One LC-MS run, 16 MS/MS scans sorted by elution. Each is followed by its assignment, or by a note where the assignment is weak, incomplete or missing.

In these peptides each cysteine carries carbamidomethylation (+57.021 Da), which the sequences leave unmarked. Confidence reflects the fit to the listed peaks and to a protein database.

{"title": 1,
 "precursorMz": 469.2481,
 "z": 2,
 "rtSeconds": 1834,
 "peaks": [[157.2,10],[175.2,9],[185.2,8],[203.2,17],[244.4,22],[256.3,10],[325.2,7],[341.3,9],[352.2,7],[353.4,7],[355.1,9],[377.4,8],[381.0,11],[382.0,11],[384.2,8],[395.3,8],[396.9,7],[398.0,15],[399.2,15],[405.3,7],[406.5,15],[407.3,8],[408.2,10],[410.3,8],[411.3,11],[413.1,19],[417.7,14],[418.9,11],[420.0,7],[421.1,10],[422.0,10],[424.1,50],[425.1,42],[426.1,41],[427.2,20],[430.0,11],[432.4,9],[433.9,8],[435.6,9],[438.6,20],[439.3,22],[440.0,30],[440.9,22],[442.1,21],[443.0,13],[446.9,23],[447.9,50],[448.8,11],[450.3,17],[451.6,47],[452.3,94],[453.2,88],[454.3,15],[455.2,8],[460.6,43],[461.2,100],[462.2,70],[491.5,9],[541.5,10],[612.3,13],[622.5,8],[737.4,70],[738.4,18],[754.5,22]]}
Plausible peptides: {"LAAAAQAGHAG": "25%", "TTAHPPASR": "10%", "another sequence or form": "65%"}
Another sequence also explains some of the peaks.
Peak labels for the leading candidate:
  460.6 parent-H2O²⁺
  256.3 b3
  157.2 a2
  341.3 y4
  377.4 y9²⁺
  185.2 b2

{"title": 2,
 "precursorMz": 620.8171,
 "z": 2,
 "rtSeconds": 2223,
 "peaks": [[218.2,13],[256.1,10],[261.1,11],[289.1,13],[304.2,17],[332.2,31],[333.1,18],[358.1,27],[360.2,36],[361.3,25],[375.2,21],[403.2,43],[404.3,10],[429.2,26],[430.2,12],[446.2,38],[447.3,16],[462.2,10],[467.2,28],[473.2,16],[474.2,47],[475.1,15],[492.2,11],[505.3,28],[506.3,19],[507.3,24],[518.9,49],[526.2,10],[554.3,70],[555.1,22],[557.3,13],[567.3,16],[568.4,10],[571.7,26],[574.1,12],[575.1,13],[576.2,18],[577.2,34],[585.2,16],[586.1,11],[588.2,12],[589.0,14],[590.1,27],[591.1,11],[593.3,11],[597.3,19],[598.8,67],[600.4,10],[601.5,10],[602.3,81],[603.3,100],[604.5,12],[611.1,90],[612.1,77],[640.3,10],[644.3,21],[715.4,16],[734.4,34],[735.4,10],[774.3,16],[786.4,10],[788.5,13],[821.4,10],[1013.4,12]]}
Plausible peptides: {"ARPAAPAVSSGAAD": "80%", "STEHAAPALSTR": "15%"}
Another sequence also explains some of the peaks.
Peak labels for the leading candidate:
  554.3 b13²⁺
  518.9 b12²⁺
  734.4 b8
  467.2 b5
  507.3 y6
  774.3 y9
  1013.4 y12
  821.4 b9
  735.4 b8 13C

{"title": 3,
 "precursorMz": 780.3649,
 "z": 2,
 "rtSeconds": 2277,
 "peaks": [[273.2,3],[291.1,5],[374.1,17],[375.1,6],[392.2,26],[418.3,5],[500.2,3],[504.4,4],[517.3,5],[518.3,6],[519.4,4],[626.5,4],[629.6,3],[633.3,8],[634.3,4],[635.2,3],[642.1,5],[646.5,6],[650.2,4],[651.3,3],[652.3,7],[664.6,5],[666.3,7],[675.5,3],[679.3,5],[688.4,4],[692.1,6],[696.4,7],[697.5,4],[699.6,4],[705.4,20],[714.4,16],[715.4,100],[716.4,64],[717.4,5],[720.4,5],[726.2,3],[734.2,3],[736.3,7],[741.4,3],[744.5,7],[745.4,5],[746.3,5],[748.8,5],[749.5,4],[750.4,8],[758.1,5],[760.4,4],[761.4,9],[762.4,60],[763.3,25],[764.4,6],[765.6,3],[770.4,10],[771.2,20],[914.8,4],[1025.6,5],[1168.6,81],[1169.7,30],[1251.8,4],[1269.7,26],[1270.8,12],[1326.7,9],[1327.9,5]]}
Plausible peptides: {"TTVTDQGASHAVTGTN": "99%"}
Peptide ends: one end was not made by the enzyme
Peak labels:
  1168.6 b12
  1169.7 b12 13C
  1269.7 b13
  392.2 y4
  771.2 parent-H2O²⁺
  705.4 b15-H2O²⁺
  374.1 y4-H2O
  714.4 b15²⁺
  1270.8 b13 13C
  1326.7 b14
  518.3 b5
  646.5 b6
  291.1 y3
  679.3 y14²⁺
  699.6 y7
  500.2 b5-H2O
  273.2 y3-H2O
  675.5 a7

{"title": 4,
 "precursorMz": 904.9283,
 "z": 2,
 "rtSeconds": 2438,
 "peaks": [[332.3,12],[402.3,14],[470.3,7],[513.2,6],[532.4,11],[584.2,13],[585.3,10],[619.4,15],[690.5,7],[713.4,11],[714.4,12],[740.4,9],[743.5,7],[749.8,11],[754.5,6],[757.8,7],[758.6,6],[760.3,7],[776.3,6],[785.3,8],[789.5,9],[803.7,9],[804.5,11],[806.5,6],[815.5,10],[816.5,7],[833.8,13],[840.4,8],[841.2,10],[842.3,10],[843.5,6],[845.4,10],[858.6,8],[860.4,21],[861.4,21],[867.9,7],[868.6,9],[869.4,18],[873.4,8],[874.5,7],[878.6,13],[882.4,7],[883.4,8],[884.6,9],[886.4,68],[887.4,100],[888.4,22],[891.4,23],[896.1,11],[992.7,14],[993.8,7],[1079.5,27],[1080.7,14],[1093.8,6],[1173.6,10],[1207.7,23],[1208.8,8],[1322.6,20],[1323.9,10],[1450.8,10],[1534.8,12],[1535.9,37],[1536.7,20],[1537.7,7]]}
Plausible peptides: {"QMVQDQSTSNASSIGQK": "99%"}
Peptide ends: one end was not made by the enzyme
Peak labels:
  1079.5 y11
  891.4 y9
  1207.7 y12
  1322.6 y13
  619.4 y6
  1080.7 y11 13C
  992.7 y10
  584.2 b5-H2O
  332.3 y3
  1534.8 b15
  532.4 y5
  896.1 parent-H2O²⁺
  713.4 b6-NH3
  804.5 y8
  841.2 y16²⁺
  1450.8 y14
  1173.6 b11-NH3
  789.5 a7
  1208.8 y12 13C
  690.5 y7
  993.8 y10 13C
  470.3 b4-NH3

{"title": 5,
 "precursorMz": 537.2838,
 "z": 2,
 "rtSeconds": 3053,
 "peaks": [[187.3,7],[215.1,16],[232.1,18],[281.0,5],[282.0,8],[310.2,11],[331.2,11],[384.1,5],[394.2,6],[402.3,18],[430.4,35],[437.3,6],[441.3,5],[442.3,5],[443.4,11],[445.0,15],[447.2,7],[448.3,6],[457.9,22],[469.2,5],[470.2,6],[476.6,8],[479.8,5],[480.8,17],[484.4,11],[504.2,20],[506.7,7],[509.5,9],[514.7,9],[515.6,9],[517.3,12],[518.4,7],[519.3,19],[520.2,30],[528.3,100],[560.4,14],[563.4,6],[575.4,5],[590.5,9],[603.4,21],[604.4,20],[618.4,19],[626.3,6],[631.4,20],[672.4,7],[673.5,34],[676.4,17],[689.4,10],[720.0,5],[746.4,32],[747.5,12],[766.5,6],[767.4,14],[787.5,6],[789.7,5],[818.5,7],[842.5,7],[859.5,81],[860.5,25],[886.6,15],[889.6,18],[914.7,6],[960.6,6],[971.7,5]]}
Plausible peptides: {"LTLDNDAVGR": "99%"}
Peptide ends: one end was not made by the enzyme
Peak labels:
  528.3 parent-H2O²⁺
  859.5 y8
  430.4 y8²⁺
  746.4 y7
  860.5 y8 13C
  631.4 y6
  232.1 y2
  402.3 y4
  480.8 y9²⁺
  215.1 b2 or y2-NH3
  747.5 y7 13C
  517.3 y5
  443.4 b4
  310.2 b3-H2O
  331.2 y3
  187.3 a2
  842.5 b8
  672.4 b6
  960.6 y9

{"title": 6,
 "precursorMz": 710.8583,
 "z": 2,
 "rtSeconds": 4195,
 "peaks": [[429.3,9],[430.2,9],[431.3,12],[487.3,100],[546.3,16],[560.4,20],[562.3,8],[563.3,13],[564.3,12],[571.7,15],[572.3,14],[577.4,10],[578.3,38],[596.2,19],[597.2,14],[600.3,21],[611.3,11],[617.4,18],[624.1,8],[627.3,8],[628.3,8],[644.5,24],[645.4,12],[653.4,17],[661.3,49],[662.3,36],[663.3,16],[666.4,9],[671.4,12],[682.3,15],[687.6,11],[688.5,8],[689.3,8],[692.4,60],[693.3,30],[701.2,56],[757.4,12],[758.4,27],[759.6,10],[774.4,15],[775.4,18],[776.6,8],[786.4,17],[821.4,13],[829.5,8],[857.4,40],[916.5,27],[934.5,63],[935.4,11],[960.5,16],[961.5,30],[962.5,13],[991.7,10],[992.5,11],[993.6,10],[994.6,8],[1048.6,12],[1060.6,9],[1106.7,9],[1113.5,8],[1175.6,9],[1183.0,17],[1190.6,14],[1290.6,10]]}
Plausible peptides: {"TDFTVADAIPGSAR": "90%"}
Peptide ends: one end was not made by the enzyme
Peak labels:
  487.3 y5
  934.5 b9
  857.4 y9
  916.5 b9-H2O
  600.3 y6
  786.4 y8
  653.4 y7-H2O
  546.3 b5-H2O
  821.4 b8
  671.4 y7
  564.3 b5
  935.4 b9 13C
  429.3 y9²⁺
  1060.6 a11
  1175.6 b12

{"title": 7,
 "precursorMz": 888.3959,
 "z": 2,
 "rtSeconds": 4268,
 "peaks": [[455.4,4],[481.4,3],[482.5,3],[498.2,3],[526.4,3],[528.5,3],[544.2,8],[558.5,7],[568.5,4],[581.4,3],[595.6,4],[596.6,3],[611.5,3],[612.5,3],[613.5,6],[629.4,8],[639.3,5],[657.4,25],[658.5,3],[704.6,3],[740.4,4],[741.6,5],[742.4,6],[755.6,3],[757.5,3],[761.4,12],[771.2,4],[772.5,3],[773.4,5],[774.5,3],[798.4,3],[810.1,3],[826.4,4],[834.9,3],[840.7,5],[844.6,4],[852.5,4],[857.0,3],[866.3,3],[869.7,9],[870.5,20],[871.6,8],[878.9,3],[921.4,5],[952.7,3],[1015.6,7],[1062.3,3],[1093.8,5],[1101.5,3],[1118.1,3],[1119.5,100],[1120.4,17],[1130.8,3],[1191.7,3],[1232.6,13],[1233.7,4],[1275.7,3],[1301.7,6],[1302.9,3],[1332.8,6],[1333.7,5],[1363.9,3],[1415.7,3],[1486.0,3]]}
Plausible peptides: {"VLAEMLPTCPQYCGH": "85%", "another sequence or form": "15%"}
Peptide ends: one end was not made by the enzyme
Peak labels:
  1119.5 y9
  657.4 b6
  1120.4 y9 13C
  1232.6 y10
  761.4 y6
  544.2 b5
  629.4 a6
  1015.6 b9
  639.3 b6-H2O
  921.4 y7
  1233.7 y10 13C
  658.5 b6 13C
  1101.5 y9-H2O
  526.4 b5-H2O

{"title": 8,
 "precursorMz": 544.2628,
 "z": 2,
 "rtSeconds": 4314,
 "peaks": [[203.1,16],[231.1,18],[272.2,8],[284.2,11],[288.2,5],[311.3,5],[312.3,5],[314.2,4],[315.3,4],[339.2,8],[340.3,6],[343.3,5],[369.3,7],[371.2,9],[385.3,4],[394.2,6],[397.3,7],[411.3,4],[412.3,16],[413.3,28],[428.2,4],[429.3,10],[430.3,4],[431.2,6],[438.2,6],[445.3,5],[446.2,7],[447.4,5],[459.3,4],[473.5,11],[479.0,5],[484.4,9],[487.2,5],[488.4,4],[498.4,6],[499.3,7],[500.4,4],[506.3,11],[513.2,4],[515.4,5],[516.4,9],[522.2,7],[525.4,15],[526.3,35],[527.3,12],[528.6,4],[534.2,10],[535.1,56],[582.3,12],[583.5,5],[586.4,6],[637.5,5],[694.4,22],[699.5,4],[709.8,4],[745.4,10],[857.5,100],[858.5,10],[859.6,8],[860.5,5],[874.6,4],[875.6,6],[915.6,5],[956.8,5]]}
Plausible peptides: {"MVYGDFSIR": "99%"}
Peptide ends: one end was not made by the enzyme
Peak labels:
  857.5 y7
  535.1 parent-H2O²⁺
  694.4 y6
  231.1 b2
  203.1 a2
  429.3 y7²⁺
  858.5 y7 13C
  522.2 y4
  394.2 b3
  288.2 y2
  637.5 y5

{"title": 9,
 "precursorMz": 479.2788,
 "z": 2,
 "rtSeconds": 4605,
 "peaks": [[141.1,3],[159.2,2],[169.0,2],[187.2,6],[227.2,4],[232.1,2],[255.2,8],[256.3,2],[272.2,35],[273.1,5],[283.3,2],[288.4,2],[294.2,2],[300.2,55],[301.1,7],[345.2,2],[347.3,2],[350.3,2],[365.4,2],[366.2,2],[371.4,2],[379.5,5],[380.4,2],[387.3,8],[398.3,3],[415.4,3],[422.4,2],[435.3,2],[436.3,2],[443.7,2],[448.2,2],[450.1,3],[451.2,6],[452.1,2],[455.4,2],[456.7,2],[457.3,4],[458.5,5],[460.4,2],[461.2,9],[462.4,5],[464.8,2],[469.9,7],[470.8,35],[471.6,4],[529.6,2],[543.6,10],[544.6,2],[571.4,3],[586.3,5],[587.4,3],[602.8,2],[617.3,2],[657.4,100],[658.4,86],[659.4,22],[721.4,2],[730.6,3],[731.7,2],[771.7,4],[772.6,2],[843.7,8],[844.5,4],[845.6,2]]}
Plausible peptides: {"WLDGVVLR": "90%"}
Peptide ends: one end was not made by the enzyme
Peak labels:
  658.4 y6
  300.2 b2
  272.2 a2 or y5²⁺
  659.4 y6 13C
  543.6 y5
  571.4 b5
  415.4 b3
  288.4 y2
  544.6 y5 13C

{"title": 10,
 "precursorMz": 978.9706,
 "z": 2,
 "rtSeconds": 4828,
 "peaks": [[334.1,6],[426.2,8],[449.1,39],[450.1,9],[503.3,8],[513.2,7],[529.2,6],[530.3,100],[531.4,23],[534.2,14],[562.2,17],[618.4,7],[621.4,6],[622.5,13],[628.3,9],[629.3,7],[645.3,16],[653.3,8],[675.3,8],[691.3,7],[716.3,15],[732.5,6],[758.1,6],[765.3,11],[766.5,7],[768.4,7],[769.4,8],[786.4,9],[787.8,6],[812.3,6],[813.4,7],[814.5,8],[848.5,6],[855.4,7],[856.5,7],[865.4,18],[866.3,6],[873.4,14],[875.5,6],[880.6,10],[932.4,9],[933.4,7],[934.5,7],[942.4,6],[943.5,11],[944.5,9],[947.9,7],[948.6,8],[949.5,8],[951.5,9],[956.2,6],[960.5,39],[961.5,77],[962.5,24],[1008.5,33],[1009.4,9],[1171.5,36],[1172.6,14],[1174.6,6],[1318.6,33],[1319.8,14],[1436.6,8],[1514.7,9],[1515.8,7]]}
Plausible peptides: {"QVTGGPVFYGADFDGGLEK": "99%"}
Peptide ends: one end was not made by the enzyme
Peak labels:
  1171.5 y11
  1008.5 y10
  1318.6 y12
  865.4 y17²⁺
  1319.8 y12 13C
  1172.6 y11 13C
  622.5 b7-NH3
  765.3 y7
  932.4 b9-NH3
  786.4 b8
  1009.4 y10 13C
  951.5 y9
  1514.7 y14
  1436.6 b14-H2O
  769.4 b8-NH3
  426.2 b5-NH3
  503.3 y5
  949.5 b9
  1515.8 y14 13C
  934.5 y9-NH3
  768.4 b8-H2O
  766.5 y7 13C
  618.4 y6
  621.4 b7-H2O
  1174.6 b12-H2O

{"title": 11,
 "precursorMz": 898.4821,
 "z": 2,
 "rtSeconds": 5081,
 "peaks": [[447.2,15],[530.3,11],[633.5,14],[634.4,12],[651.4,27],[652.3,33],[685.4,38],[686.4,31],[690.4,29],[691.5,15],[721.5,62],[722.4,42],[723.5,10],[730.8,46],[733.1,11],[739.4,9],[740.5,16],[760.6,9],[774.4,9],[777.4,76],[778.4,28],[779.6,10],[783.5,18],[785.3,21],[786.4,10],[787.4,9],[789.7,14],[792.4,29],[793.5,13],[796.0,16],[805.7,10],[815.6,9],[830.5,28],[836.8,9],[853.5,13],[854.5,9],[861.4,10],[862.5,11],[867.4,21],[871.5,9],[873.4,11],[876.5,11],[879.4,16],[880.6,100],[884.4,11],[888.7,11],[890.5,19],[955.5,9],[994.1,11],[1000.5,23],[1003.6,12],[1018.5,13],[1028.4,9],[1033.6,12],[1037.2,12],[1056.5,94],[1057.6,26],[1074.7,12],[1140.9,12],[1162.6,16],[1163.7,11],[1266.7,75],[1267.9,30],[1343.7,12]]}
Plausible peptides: {"GFMPTVEQLAPHLGAAR picked at isotope +1": "90%"}
Peak labels:
  1056.5 b10-H2O
  721.5 y7
  730.8 y14²⁺
  792.4 y8
  890.5 b8
  796.0 y15²⁺
  1162.6 y11
  633.5 b6
  793.5 y8 13C
  1033.6 y10
  1074.7 b10
  1003.6 b9
  1163.7 y11 13C
  873.4 b8-NH3

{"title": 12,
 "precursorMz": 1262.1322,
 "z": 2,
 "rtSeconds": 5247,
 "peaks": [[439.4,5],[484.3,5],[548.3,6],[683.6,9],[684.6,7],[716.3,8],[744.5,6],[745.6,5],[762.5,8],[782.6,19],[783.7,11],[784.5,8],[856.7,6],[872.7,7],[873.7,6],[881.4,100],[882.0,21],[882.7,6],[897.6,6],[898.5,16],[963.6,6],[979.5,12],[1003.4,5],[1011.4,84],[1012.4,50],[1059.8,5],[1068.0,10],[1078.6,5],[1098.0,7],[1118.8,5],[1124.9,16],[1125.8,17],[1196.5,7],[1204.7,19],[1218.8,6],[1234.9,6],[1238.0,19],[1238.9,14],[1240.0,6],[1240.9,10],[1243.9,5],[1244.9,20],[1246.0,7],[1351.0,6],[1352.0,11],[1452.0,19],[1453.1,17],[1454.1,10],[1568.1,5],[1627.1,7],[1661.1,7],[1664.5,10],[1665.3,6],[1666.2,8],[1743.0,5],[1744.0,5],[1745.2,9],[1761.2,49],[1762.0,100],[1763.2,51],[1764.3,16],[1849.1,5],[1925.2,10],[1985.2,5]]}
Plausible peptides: {"DGDTIPYPPDTIIIN[+0.9840]DVGSNIHR": "80%", "DGDTIPYPPDTIIINDVGSN[+0.9840]IHR": "15%"}
These differ only in where the modification sits.
Peak labels for the leading candidate:
  881.4 y16²⁺
  1762.0 y16
  1011.4 y18²⁺
  1763.2 y16 13C
  1204.7 y22²⁺
  782.6 y7
  1125.8 y10
  783.7 y7 13C
  1352.0 y12
  1925.2 y17
  683.6 y6
  1745.2 y16-NH3
  762.5 b7
  1627.1 b15
  872.7 y16-H2O²⁺
  897.6 y8
  744.5 b7-H2O
  1118.8 y20²⁺
  1568.1 y14
  484.3 b5-H2O
  1985.2 b19

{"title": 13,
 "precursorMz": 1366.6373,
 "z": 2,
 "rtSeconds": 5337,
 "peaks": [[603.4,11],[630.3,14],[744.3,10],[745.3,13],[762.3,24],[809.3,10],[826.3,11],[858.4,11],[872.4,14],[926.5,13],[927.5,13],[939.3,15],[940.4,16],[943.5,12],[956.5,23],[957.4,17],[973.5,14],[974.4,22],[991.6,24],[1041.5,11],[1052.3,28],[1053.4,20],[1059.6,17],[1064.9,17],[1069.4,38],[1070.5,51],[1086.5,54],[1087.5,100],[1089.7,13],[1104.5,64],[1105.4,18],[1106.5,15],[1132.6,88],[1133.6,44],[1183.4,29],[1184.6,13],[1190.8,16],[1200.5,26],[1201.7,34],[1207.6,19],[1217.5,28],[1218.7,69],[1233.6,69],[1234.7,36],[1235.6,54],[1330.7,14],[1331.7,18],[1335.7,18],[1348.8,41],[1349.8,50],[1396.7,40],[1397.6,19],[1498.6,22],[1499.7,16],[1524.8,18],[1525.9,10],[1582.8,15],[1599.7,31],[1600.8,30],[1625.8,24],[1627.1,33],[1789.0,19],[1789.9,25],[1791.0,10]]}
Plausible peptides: {"NVFQNPGWYTQYTPYQAEIAQGR picked at isotope +1": "85%", "another sequence or form": "15%"}
Peak labels:
  1132.6 y10
  1233.6 y11
  1133.6 y10 13C
  1396.7 y12
  1234.7 y11 13C
  1599.7 b13
  1600.8 b13 13C
  1625.8 y14
  1498.6 b12
  1207.6 b10
  1397.6 y12 13C
  1335.7 b11
  1524.8 y13
  1064.9 y18²⁺
  1499.7 b12 13C
  1106.5 b9
  872.4 y8
  926.5 b8-NH3
  943.5 b8
  603.4 b5
  1525.9 y13 13C
  744.3 y7

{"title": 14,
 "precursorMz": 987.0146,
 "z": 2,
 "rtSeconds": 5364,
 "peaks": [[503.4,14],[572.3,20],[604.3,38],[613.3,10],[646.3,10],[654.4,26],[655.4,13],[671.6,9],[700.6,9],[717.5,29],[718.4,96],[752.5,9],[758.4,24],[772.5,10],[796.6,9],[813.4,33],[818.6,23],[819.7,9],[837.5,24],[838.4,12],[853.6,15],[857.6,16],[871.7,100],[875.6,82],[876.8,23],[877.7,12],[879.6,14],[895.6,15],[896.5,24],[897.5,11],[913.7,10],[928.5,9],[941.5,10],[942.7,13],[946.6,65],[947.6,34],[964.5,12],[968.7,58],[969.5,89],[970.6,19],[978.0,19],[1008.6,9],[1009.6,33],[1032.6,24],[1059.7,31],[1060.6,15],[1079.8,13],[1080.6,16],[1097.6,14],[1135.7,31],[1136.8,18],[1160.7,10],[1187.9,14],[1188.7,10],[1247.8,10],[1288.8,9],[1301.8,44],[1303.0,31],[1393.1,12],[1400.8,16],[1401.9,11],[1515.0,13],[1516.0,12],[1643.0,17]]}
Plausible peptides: {"QLTDNVNQLAGTLTSQLR picked at isotope +1": "90%"}
Peak labels:
  875.6 y8
  946.6 y9
  1301.8 y12
  604.3 y5
  947.6 y9 13C
  1009.6 b9-NH3
  1303.0 y12 13C
  1059.7 y10
  717.5 y6
  654.4 b6-NH3
  896.5 b8-NH3
  818.6 y7
  572.3 b5
  857.6 y8-H2O
  1080.6 b10-NH3
  1400.8 y13
  1060.6 y10 13C
  1187.9 y11
  503.4 y4
  1097.6 b10
  1515.0 y14
  655.4 b6-NH3 13C
  1516.0 y14 13C
  897.5 b8-NH3 13C
  1401.9 y13 13C
  1188.7 y11 13C
  819.7 y7 13C
  1008.6 b9-H2O

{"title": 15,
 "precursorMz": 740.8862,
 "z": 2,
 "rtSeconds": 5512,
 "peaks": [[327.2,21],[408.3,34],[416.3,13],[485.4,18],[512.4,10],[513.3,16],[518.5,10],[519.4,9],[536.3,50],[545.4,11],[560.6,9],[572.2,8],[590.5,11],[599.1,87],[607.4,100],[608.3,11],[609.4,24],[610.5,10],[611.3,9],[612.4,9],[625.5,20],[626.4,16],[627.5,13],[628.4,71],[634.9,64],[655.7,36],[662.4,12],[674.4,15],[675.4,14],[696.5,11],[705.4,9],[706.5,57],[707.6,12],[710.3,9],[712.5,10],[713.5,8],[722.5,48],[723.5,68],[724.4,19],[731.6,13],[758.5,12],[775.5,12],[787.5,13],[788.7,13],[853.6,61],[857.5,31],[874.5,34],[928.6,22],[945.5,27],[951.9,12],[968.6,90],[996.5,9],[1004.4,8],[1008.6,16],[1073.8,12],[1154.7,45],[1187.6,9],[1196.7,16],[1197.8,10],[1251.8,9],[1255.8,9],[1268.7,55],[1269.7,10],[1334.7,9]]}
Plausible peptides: {"LVNWDFVAQNFK": "99%"}
Peptide ends: one end was not made by the enzyme
Peak labels:
  607.4 y5
  968.6 y8
  628.4 b5
  634.9 y10²⁺
  853.6 y7
  706.5 y6
  1268.7 y10
  536.3 y4
  1154.7 y9
  408.3 y3
  874.5 b7
  945.5 b8
  928.6 b8-NH3
  327.2 b3
  485.4 a4
  513.3 b4
  775.5 b6
  758.5 b6-NH3
  707.6 y6 13C
  608.3 y5 13C
  1269.7 y10 13C
  1187.6 b10
  1334.7 b11

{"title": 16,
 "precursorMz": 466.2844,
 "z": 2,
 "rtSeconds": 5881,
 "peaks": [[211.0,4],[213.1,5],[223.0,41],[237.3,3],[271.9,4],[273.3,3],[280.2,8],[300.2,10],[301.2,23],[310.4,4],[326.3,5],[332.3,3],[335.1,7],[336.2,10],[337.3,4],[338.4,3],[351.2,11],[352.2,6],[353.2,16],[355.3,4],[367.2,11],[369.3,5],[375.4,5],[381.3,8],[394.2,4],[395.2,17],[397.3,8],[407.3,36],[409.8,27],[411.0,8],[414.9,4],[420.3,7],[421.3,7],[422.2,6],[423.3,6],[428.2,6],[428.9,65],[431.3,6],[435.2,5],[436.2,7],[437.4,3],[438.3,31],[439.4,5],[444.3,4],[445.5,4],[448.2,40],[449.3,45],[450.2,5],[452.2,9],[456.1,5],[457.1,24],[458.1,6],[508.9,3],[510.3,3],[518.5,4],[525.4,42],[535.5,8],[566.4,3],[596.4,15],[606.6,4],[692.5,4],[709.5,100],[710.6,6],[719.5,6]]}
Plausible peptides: {"VLLAQALFG": "99%"}
Peptide ends: one end was not made by the enzyme
Peak labels:
  709.5 b7
  525.4 b5
  223.0 y2
  407.3 y4
  457.1 parent-H2O²⁺
  596.4 b6
  336.2 y3
  397.3 b4
  710.6 b7 13C
  719.5 y7
  213.1 b2
  326.3 b3
  692.5 b7-NH3

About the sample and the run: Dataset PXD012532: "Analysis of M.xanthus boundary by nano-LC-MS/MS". Organism: Myxococcus xanthus DK 1622. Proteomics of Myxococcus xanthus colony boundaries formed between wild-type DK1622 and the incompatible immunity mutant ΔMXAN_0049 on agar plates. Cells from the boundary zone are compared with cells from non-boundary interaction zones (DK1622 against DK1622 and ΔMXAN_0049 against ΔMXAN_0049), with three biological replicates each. Sample conditions: strain: DK1622; material: colony cells from interaction zone; medium: CTT agar (1.5%); pairing: wild type with wild type (non-boundary); genotype: wild type. Proteins were proteolysed with trypsin. Tandem mass spectra were obtained on LTQ Orbitrap Velos by means of CID fragmentation. The fragment scans are low resolution (about ±0.5 m/z).